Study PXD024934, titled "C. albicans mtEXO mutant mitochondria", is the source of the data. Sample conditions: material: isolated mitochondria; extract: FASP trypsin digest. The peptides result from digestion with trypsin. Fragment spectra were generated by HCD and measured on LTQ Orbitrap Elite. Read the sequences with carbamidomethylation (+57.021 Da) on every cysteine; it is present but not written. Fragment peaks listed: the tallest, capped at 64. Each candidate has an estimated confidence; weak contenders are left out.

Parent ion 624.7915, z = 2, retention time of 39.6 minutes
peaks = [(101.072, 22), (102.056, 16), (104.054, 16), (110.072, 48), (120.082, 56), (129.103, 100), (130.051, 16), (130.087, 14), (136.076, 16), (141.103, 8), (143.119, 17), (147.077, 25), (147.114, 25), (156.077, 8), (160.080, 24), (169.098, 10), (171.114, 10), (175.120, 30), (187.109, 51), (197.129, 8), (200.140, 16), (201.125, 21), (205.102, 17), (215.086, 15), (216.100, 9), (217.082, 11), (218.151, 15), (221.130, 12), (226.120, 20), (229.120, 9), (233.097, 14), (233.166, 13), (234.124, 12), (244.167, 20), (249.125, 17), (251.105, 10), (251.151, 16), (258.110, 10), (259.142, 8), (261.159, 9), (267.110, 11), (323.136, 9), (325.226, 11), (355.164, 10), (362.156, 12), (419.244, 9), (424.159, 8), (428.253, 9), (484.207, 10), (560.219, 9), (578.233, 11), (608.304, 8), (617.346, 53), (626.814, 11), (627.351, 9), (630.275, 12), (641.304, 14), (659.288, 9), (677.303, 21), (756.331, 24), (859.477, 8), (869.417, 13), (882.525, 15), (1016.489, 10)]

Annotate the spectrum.
147.114 = y1 +K | 218.151 = y2 +A | 641.304 = y6 | 756.331 = y7 +D | 869.417 = y8 +I | 1016.489 = y9 +F | 233.097 = b2 +MT | 129.103 = y1-H2O | 130.087 = y1-NH3 | 200.140 = y2-H2O | 201.125 = y2-NH3 | 215.086 = b2-H2O | 362.156 = b3-H2O | 205.102 = a2 | 424.159 = int(DGHN) | 104.054 = immonium M | 110.072 = immonium H | 120.082 = immonium F

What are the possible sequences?
MTFIDGHNDAK
Assignment confidence: 0.99

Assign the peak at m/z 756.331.
For m/z 756.331, the assignment is y7: the last 7 residues (DGHNDAK), charge 1+.

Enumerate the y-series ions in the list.
y1, y2, y6, y7, y8 and y9.